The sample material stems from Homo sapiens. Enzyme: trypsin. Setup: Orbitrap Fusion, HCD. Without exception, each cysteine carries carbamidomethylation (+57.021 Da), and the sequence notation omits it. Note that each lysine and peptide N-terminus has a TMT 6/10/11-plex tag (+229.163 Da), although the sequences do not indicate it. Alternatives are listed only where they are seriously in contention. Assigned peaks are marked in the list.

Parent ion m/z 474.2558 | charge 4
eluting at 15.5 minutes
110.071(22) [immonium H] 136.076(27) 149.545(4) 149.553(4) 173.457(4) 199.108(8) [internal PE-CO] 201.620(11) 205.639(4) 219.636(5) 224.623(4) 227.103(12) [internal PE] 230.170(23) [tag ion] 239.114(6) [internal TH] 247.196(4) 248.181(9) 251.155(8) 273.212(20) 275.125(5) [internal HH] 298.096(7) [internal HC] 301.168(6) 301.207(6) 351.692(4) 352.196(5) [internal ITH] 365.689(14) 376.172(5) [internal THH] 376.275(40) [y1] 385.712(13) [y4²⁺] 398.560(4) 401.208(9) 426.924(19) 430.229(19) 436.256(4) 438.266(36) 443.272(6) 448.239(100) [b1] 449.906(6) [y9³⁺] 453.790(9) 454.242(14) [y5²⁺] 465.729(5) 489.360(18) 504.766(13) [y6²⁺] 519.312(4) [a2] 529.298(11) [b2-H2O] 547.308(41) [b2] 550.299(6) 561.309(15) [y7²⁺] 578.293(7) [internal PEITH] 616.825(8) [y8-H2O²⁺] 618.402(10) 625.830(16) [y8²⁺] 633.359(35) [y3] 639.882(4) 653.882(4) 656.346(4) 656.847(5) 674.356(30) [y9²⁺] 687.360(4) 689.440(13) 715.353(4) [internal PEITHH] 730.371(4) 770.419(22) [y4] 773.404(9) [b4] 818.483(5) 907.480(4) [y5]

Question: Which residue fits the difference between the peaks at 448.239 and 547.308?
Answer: Between the peaks lies a gap of 99.069, matching valine (V), for which the residue mass is 99.068.

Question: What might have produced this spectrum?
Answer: W[Dioxidation]VPEITHHCPK 0.90

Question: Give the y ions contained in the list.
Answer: y1, y3, y4, y5, y6, y7, y8 and y9.

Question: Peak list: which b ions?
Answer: b1, b2 and b4.

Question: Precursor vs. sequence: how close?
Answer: The theoretical value, m/z 474.2566, yields a relative error of -1.7 ppm.